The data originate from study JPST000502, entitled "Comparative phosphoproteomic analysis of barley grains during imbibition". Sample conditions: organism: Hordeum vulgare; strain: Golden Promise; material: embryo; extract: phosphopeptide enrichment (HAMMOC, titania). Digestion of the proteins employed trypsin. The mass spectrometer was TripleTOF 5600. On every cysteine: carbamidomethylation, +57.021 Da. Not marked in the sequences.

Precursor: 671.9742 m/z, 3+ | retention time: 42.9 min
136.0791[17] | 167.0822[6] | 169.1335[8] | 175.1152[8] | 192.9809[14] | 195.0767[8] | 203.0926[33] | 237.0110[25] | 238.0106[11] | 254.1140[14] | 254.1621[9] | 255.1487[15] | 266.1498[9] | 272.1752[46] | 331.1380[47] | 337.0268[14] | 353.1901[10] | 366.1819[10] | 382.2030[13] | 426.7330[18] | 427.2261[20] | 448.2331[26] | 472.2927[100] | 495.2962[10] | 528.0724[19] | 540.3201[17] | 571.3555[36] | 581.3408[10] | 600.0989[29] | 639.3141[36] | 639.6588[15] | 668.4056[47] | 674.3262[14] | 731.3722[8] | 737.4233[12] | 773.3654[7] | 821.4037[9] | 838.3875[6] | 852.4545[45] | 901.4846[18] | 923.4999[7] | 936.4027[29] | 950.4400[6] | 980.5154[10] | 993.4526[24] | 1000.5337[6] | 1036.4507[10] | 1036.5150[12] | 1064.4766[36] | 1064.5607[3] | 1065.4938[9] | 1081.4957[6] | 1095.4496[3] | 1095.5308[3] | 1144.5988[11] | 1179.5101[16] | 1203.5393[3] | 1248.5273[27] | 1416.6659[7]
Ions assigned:
y4	472.2927
y6	668.4056
y2	272.1752
y8-98	852.4545
p-98(3+)	639.3141
y5	571.3555
b9	1064.4766
b7	936.4027
b11-98	1248.5273
b3	448.2331
b8	993.4526
y8-98(2+)	426.7330
b10	1179.5101
y2-17	255.1487
b5	674.3262
y7-98	737.4233
y10-98	980.5154
b6	821.4037
y2-18	254.1621
y9-98	923.4999
y8	950.4400
y11-98	1095.5308
ID: YQRPEFDGADS(+79.97)PVSIPR 0.99
Chemical formula: C85H129N24O31P
Mass error: +0.7 ppm
Cleavages seen: 11 of 16
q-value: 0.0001
Precursor neutral mass: 2012.901 Da
Residues the ladder does not order: Y1-R3, P4-E5, S14-I15, P16-R17